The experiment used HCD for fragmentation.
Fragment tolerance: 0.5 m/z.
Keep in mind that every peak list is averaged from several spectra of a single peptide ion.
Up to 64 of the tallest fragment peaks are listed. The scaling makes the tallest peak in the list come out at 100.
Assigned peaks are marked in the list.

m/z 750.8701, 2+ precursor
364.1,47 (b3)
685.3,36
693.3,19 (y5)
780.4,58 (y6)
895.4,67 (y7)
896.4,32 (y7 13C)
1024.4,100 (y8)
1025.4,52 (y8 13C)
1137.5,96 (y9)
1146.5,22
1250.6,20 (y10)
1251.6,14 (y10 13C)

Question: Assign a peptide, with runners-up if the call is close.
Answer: {"SYILEDSYNQLR": "high"}

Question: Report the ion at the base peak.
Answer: It is y8 at m/z 1024.4: the last 8 residues (EDSYNQLR), charge 1+.

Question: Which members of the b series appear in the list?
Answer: b3.

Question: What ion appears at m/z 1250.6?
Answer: It is y10 at m/z 1250.6: the last 10 residues (ILEDSYNQLR), charge 1+.